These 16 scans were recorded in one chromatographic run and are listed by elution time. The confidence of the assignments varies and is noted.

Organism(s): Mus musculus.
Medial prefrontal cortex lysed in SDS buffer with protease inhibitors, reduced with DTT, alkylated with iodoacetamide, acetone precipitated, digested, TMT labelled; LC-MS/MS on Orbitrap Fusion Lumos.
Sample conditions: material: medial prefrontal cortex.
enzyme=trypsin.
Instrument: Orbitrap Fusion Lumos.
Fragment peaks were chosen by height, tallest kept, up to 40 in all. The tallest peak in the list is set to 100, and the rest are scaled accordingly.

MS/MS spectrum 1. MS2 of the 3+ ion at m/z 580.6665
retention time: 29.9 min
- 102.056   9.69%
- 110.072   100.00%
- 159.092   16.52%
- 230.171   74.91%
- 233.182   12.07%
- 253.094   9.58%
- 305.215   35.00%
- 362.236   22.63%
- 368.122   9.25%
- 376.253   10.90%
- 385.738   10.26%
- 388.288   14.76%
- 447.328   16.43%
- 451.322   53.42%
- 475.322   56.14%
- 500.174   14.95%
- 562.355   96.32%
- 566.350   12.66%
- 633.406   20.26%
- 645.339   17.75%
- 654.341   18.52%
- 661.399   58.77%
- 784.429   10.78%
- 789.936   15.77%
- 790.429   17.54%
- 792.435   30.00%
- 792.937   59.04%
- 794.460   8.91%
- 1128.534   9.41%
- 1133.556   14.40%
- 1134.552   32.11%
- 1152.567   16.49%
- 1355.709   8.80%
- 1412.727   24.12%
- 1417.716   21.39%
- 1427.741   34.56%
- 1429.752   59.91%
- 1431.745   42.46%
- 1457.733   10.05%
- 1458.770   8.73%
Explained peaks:
451.32 → y1
566.35 → y2
794.46 → y4
376.25 → b1
790.43 → b5
645.34 → b9++
102.06 → Imm-E
305.22 → intact tag
ID: (+304.21)-AGEVERDLDK(+304.21)
Chance of being right: 0.90
Elemental formula: C62[13C]14H128N16[15N]4O25; Monoisotopic mass: 1738.9711 Da; Mass error: +3.8 ppm; Neutral mass: 1738.978 Da

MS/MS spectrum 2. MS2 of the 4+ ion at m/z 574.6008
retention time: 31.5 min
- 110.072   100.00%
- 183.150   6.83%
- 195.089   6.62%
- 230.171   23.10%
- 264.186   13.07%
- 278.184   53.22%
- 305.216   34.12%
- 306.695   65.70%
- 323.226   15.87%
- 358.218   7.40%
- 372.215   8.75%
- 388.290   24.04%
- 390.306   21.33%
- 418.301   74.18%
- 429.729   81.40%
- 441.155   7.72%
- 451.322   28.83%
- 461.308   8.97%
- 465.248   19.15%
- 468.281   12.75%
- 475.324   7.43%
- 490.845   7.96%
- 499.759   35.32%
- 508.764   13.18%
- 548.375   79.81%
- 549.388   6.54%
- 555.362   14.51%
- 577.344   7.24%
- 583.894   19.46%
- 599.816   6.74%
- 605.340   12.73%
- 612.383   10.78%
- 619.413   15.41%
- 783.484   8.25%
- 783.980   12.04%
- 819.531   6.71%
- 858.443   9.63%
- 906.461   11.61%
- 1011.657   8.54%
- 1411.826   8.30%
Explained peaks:
451.32 → y1
548.38 → y2
490.85 → y3++
583.89 → y5++
418.30 → b1
555.36 → b2
278.18 → b2++
612.38 → b3
306.70 → b3++
372.22 → b4++
858.44 → b5
429.73 → b5++
465.25 → b6++
508.76 → b7++
499.76 → b7-H2O++
599.82 → b9-H2O++
390.31 → a1
195.09 → HG internal
441.16 → HGMD internal
619.41 → SVK(+304.21) internal
110.07 → Imm-H
305.22 → intact tag
ID: (+304.21)-IHGMDASISVK(+304.21)PK(+304.21)
Chance of being right: 0.99
Elemental formula: C84[13C]21H178N20[15N]6O27S; Monoisotopic mass: 2294.3602 Da; Mass error: +6.0 ppm; Neutral mass: 2294.374 Da

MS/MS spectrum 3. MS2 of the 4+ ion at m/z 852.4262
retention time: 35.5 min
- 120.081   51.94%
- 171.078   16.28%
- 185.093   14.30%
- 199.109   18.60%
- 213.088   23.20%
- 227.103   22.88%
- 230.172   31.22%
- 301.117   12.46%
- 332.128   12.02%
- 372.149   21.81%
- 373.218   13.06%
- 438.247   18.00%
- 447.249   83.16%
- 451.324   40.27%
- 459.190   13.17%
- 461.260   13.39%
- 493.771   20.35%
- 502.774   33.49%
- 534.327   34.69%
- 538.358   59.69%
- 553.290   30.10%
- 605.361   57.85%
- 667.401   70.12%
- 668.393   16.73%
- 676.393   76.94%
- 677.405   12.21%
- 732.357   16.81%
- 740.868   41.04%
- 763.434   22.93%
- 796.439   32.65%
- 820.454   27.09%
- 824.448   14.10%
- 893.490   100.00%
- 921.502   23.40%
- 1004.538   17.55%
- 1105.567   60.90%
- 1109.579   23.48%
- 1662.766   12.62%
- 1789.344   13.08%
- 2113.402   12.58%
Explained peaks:
451.32 → y1
538.36 → y2
667.40 → y3
796.44 → y4
893.49 → y5
447.25 → y5++
1105.57 → y7
553.29 → y7++
534.33 → b3
605.36 → b4
676.39 → b5
763.43 → b6
820.45 → b7
921.50 → b8
1109.58 → b10
438.25 → y5-H2O++
1004.54 → b9-H2O
185.09 → PD-CO internal
199.11 → PE-CO internal
213.09 → PD internal
227.10 → PE internal
301.12 → GQD internal
120.08 → Imm-F
ID: (+304.21)-ASAAASGTTSSSNTVVAGQDSFPDPEESK(+304.21)
Chance of being right: 0.90
Elemental formula: C130[13C]14H230N34[15N]4O56; Monoisotopic mass: 3405.6669 Da; Mass error: +2.6 ppm; Neutral mass: 3405.676 Da

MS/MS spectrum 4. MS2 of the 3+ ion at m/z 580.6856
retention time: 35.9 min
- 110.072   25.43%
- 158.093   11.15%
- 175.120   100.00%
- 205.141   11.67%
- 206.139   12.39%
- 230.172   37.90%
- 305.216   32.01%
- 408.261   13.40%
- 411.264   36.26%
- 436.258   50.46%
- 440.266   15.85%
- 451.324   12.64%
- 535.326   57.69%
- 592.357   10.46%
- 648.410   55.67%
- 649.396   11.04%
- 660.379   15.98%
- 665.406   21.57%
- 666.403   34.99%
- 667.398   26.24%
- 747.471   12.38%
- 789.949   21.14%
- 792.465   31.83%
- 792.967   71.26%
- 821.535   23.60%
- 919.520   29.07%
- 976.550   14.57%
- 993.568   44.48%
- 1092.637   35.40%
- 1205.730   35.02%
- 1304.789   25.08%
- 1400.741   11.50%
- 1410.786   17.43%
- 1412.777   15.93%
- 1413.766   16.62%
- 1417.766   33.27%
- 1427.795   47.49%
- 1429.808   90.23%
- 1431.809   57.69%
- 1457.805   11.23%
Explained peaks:
175.12 → y1
411.26 → y4++
993.57 → y6
1092.64 → y7
1205.73 → y8
1304.79 → y9
436.26 → b1
535.33 → b2
648.41 → b3
747.47 → b4
919.52 → b6
158.09 → y1-NH3
976.55 → y6-NH3
408.26 → a1
305.22 → intact tag
ID: (+304.21)-MVLVGDVK(+304.21)DR
Chance of being right: 0.99
Elemental formula: C64[13C]14H136N16[15N]4O21S; Monoisotopic mass: 1739.0261 Da; Mass error: +5.1 ppm; Neutral mass: 1739.035 Da

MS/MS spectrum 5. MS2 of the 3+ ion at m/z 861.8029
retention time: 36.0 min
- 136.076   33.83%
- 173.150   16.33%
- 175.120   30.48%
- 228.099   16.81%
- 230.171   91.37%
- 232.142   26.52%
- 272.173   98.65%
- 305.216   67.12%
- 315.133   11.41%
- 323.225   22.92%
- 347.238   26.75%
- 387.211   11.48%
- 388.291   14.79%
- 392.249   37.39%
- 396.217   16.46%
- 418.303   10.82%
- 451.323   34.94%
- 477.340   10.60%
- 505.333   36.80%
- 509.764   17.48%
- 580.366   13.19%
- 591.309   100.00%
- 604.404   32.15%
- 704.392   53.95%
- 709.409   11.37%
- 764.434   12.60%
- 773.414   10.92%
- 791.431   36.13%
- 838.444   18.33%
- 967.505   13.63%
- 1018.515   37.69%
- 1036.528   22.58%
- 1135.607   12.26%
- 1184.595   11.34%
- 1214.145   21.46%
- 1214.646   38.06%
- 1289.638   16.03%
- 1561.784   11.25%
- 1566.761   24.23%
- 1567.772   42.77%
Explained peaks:
451.32 → y1
580.37 → y2
709.41 → y3
967.51 → y5
392.25 → b1
505.33 → b2
604.40 → b3
764.43 → b4
1184.60 → b8
477.34 → a2
305.22 → intact tag
ID: (+304.21)-SLVC(+57.02)SGFEK(+304.21)EEEEK(+304.21)
Chance of being right: 0.99
Elemental formula: C94[13C]21H186N20[15N]6O37S; Monoisotopic mass: 2582.3720 Da; Mass error: +5.8 ppm; Neutral mass: 2582.387 Da

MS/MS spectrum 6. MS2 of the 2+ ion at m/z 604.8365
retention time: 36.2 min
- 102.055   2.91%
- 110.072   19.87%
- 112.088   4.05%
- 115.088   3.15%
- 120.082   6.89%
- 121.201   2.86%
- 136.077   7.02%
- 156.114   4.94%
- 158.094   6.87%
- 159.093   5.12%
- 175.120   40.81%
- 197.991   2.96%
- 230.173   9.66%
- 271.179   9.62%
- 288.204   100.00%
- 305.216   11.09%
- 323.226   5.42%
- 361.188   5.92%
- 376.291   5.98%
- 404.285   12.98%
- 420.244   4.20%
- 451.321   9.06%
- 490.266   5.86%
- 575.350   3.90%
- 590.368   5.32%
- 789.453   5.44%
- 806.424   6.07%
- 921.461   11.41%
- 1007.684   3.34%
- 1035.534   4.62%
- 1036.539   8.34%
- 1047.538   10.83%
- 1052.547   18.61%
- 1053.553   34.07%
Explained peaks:
175.12 → y1
288.20 → y2
490.27 → y4
404.29 → b1
590.37 → b2
806.42 → b4
921.46 → b5
158.09 → y1-NH3
271.18 → y2-NH3
376.29 → a1
102.06 → Imm-E
112.09 → Imm-R-NH3
159.09 → Imm-W
305.22 → intact tag
ID: (+304.21)-VWESDIR
Chance of being right: 0.98
Elemental formula: C48[13C]7H86N12[15N]2O16; Monoisotopic mass: 1207.6522 Da; Mass error: +5.2 ppm; Neutral mass: 1207.658 Da

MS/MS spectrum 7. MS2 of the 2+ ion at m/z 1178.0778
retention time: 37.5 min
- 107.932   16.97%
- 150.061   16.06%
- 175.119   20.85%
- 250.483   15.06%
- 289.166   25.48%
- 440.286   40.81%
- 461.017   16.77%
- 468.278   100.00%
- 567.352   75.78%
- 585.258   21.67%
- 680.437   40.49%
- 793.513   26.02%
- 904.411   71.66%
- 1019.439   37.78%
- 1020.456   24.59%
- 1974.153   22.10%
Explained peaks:
175.12 → y1
289.17 → y2
904.41 → y9
1019.44 → y10
468.28 → b1
567.35 → b2
680.44 → b3
793.51 → b4
585.26 → y5-NH3
440.29 → a1
ID: (+304.21)-YVLLNDQADDTGGSPSENR
Chance of being right: 0.90
Elemental formula: C92[13C]7H156N26[15N]2O38; Monoisotopic mass: 2354.1311 Da; Mass error: +4.2 ppm; Neutral mass: 2354.141 Da

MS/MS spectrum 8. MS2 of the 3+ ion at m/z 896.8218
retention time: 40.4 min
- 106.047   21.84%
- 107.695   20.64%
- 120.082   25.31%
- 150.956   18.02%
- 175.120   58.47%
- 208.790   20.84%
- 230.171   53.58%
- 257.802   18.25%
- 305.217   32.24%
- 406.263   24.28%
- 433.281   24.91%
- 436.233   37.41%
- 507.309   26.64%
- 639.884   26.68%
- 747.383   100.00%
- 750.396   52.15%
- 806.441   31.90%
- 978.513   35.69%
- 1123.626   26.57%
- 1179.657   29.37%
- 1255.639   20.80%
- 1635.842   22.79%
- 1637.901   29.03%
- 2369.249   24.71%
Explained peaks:
175.12 → y1
747.38 → y6
639.88 → y8++
806.44 → y11++
406.26 → b1
507.31 → b2
750.40 → b4
978.51 → b6
305.22 → intact tag
ID: (+304.21)-TTENIDVSMDVK(+304.21)PSWTTR
Chance of being right: 0.90
Elemental formula: C104[13C]14H192N26[15N]4O38S; Monoisotopic mass: 2687.4086 Da; Mass error: +13.0 ppm; Neutral mass: 2687.444 Da

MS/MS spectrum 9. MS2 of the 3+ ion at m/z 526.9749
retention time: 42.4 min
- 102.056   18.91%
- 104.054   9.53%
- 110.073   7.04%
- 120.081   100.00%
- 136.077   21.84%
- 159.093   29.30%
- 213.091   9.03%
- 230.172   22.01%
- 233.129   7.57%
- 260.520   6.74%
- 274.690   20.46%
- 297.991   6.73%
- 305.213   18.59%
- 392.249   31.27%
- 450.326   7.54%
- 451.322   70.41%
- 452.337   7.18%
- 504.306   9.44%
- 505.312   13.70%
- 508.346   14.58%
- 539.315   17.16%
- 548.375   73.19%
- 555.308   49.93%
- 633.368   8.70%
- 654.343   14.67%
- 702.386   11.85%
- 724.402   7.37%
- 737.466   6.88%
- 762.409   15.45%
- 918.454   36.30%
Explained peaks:
451.32 → y1
548.38 → y2
274.69 → y2++
392.25 → b1
555.31 → b2
702.39 → b3
918.45 → b5
120.08 → Imm-F
136.08 → Imm-Y
305.21 → intact tag
ID: (+304.21)-SYFTDLPK(+304.21)
Chance of being right: 0.99
Elemental formula: C62[13C]14H117N11[15N]4O20; Monoisotopic mass: 1577.8950 Da; Mass error: +5.0 ppm; Neutral mass: 1577.903 Da

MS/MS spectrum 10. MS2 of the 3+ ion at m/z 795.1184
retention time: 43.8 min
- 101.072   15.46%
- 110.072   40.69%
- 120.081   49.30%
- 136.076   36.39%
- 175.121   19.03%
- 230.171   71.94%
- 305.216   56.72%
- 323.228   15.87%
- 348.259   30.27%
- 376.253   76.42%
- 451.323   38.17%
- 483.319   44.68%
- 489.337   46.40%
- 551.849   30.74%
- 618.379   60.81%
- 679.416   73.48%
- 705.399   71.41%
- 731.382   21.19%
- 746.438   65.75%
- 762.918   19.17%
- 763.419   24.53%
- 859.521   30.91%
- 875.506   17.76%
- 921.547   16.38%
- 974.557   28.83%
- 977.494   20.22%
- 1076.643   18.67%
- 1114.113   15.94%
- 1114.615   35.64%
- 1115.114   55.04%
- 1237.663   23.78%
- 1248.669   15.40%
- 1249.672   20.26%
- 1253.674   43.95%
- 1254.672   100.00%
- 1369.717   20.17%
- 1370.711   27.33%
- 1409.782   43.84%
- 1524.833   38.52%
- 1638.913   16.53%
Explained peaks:
451.32 → y1
679.42 → y3
1076.64 → y7
1409.78 → y10
705.40 → y10++
376.25 → b1
489.34 → b2
618.38 → b3
746.44 → b4
859.52 → b5
875.51 → y5-NH3
348.26 → a1
101.07 → Imm-Q
120.08 → Imm-F
305.22 → intact tag
ID: (+304.21)-ALEQLNGFELAGRPMK(+304.21) isolated at M+1
Chance of being right: 0.80
Could also be: something unlisted [0.20]
Neutral mass: 2382.333 Da (M+1 peak)

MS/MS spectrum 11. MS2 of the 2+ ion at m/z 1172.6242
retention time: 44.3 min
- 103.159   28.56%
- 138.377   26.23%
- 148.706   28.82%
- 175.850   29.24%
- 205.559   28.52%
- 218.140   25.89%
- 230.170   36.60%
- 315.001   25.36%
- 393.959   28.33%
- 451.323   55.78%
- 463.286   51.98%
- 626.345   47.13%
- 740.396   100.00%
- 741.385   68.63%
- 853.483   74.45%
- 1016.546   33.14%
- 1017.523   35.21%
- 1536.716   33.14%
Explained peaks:
451.32 → y1
463.29 → b2
626.35 → b3
740.40 → b4
853.48 → b5
1016.55 → b6
ID: (+304.21)-SAYNIYVSESFQEAK(+304.21)
Chance of being right: 0.90
Elemental formula: C94[13C]14H164N20[15N]4O33; Monoisotopic mass: 2343.2244 Da; Mass error: +4.0 ppm; Neutral mass: 2343.234 Da

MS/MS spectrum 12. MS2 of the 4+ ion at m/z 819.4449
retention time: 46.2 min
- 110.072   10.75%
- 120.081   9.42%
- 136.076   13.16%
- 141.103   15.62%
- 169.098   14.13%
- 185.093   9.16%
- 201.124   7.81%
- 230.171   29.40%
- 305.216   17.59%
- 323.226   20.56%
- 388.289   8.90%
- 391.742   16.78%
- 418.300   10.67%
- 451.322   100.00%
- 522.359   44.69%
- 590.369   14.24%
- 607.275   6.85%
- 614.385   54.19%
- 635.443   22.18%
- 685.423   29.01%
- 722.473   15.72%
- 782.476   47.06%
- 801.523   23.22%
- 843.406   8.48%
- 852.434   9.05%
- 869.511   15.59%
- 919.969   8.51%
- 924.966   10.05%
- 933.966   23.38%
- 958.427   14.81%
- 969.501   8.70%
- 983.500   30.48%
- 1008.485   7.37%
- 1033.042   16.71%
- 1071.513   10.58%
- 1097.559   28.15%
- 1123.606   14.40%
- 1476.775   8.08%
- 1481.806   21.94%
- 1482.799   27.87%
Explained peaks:
451.32 → y1
614.39 → y2
685.42 → y3
782.48 → y4
391.74 → y4++
869.51 → y5
852.43 → b14++
933.97 → b15++
983.50 → b16++
1033.04 → b17++
1097.56 → b18++
924.97 → b15-H2O++
141.10 → PA-CO internal
169.10 → PA internal
185.09 → PS internal
201.12 → IS internal
110.07 → Imm-H
120.08 → Imm-F
136.08 → Imm-Y
305.22 → intact tag
ID: (+304.21)-TDGSFVVHDIPSGSYVVEVISPAYK(+304.21)
Chance of being right: 0.90
Elemental formula: C138[13C]14H234N30[15N]4O45; Monoisotopic mass: 3273.7418 Da; Mass error: +2.6 ppm; Neutral mass: 3273.750 Da

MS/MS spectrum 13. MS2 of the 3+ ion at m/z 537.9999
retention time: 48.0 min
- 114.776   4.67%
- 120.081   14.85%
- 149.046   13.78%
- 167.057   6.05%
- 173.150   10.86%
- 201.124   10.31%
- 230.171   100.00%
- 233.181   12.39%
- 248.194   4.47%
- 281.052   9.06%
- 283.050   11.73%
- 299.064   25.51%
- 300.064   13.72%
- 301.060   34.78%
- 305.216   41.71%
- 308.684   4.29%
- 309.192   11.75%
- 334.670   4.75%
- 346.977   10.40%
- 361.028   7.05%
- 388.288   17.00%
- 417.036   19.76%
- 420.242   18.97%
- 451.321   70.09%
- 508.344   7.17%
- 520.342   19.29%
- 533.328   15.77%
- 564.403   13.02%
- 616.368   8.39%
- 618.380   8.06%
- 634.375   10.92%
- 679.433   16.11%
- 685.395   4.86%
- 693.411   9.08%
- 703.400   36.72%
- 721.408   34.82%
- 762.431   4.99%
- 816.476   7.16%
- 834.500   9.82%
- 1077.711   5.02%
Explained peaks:
451.32 → y1
564.40 → y2
679.43 → y3
420.24 → b1
533.33 → b2
634.38 → b3
721.41 → b4
834.50 → b5
616.37 → b3-H2O
703.40 → b4-H2O
816.48 → b5-H2O
693.41 → a4
305.22 → intact tag
ID: (+304.21)-DLTSIVDIK(+304.21)
Chance of being right: 0.99
Elemental formula: C60[13C]14H128N12[15N]4O22; Monoisotopic mass: 1610.9740 Da; Mass error: +2.4 ppm; Neutral mass: 1610.978 Da

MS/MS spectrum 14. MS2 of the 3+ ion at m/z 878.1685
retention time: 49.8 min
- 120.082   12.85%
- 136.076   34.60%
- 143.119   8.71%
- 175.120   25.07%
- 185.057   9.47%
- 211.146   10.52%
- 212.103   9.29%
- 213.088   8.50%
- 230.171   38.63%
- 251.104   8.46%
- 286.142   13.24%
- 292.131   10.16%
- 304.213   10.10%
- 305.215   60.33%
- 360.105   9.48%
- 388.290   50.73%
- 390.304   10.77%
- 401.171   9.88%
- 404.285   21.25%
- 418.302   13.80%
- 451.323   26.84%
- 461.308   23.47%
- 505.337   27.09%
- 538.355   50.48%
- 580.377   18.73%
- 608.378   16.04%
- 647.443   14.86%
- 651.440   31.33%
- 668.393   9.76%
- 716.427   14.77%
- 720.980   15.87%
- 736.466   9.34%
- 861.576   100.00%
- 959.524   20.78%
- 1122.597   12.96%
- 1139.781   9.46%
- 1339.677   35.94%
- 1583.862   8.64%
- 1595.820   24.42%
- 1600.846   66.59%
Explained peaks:
175.12 → y1
304.21 → y2++
736.47 → y3
404.29 → b1
505.34 → b2
716.43 → b4
305.22 → intact tag
ID: (+304.21)-VTPNPDLLDLVQTADEK(+304.21)R
Chance of being right: 0.90
Elemental formula: C103[13C]14H196N26[15N]4O37; Monoisotopic mass: 2631.4729 Da; Mass error: +4.1 ppm; Neutral mass: 2631.484 Da

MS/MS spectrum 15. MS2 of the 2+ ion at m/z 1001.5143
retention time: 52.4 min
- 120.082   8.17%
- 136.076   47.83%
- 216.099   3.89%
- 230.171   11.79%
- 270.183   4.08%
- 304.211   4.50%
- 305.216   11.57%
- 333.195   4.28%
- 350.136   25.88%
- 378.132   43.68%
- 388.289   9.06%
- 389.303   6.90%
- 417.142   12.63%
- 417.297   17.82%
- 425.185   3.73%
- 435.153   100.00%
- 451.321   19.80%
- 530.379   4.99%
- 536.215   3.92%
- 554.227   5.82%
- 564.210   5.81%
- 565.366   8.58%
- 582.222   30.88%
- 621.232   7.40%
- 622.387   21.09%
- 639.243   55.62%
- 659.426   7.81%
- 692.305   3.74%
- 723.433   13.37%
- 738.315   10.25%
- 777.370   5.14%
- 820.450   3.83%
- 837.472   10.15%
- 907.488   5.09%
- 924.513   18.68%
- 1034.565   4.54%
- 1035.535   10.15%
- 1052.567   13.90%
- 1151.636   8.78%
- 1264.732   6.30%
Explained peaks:
451.32 → y1
565.37 → y2
622.39 → y3
723.43 → y4
837.47 → y5
924.51 → y6
1052.57 → y7
1151.64 → y8
1264.73 → y9
378.13 → b3
435.15 → b4
582.22 → b5
639.24 → b6
738.32 → b7
820.45 → y5-NH3
907.49 → y6-NH3
1034.57 → y7-H2O
1035.54 → y7-NH3
417.14 → b4-H2O
564.21 → b5-H2O
621.23 → b6-H2O
350.14 → a3
554.23 → a5
216.10 → QS internal
270.18 → GVL internal
425.19 → YGFG internal
120.08 → Imm-F
136.08 → Imm-Y
305.22 → intact tag
ID: (+42.01)-GDYGFGVLVQSNTGNK(+304.21)
Chance of being right: 0.99
Elemental formula: C82[13C]7H137N21[15N]2O29; Monoisotopic mass: 2001.0128 Da; Mass error: +0.6 ppm; Neutral mass: 2001.014 Da

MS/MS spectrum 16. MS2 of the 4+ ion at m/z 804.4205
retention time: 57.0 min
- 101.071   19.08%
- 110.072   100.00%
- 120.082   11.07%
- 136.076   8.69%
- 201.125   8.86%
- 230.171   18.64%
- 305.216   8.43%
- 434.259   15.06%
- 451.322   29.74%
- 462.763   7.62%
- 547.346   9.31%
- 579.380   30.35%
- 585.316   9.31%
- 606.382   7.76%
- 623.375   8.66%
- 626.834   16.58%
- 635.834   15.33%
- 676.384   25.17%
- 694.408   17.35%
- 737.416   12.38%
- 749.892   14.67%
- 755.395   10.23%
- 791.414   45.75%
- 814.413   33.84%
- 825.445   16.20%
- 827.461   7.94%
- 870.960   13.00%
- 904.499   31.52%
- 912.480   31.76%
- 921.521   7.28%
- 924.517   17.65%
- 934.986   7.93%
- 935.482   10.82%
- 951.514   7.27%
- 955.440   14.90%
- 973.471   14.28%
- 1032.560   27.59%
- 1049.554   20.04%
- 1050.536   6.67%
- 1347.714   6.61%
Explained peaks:
451.32 → y1
579.38 → y3
694.41 → y4
825.45 → y5
912.48 → y6
1049.55 → y7
1347.71 → y10
434.26 → b1
547.35 → b2
676.38 → b3
626.83 → b8-NH3++
201.13 → TV internal
101.07 → Imm-Q
110.07 → Imm-H
305.22 → intact tag
ID: (+304.21)-ELENLQHTVEELQAQVHSMDGAK(+304.21)
Chance of being right: 0.90
Elemental formula: C125[13C]14H226N34[15N]4O46S; Monoisotopic mass: 3213.6585 Da; Mass error: -1.7 ppm; Neutral mass: 3213.653 Da